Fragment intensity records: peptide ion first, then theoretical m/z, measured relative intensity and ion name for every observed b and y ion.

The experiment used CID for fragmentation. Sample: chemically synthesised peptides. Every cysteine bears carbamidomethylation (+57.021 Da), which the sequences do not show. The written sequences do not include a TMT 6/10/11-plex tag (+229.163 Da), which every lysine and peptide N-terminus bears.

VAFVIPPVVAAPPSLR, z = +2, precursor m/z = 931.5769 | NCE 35
1103.657 999 y(11)
759.497 659 b(5)
646.413 460 b(4)
1216.741 240 y(12)
547.344 210 b(3)
1533.915 110 y(15)
1315.810 100 y(13)
400.276 90 b(2)
1462.878 80 y(14)
569.341 60 y(5)
329.239 50 b(1)
552.332 40 y(11)^2
731.943 40 y(14)^2
1006.604 40 y(10)
1293.813 40 b(11)
640.378 20 y(6)
711.415 20 y(7)
810.483 20 y(8)
1222.776 10 b(10)

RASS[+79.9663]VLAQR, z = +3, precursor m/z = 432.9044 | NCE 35
377.186 999 y(6)^2
586.367 639 y(5)
374.215 609 y(3)
487.299 589 y(4)
462.249 340 b(6)^2
405.707 300 b(5)^2
175.119 270 y(1)
303.178 270 y(2)
561.797 210 b(8)^2
497.768 190 b(7)^2
272.674 140 b(3)^2
386.271 140 b(1)
420.702 140 y(7)^2
356.173 110 b(4)^2
244.153 80 y(4)^2
293.687 80 y(5)^2
229.158 70 b(2)^2
193.639 50 b(1)^2
457.308 50 b(2)
187.611 30 y(3)^2
456.221 30 y(8)^2
544.340 30 b(3)
753.365 30 y(6)

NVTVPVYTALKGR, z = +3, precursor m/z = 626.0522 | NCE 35
643.398 999 b(4)
617.379 609 y(9)^2
717.438 509 y(11)^2
1233.752 480 y(9)
839.519 450 b(6)
443.282 420 b(2)
544.329 420 b(3)
766.972 400 y(12)^2
851.519 350 b(12)^2
344.213 330 b(1)
874.567 240 y(6)
823.008 220 b(11)^2
666.914 200 y(10)^2
519.319 190 y(7)^2
1037.630 170 y(7)
773.519 160 y(5)
702.482 150 y(4)
589.398 120 y(3)
437.787 90 y(6)^2
387.263 80 y(5)^2
1002.582 80 b(7)
351.745 40 y(4)^2
1136.699 40 y(8)
232.140 30 y(2)
1174.667 30 b(9)
1332.820 30 y(10)
295.203 20 y(3)^2
568.853 20 y(8)^2
740.450 20 b(5)
1103.630 20 b(8)
1433.868 20 y(11)
1287.751 10 b(10)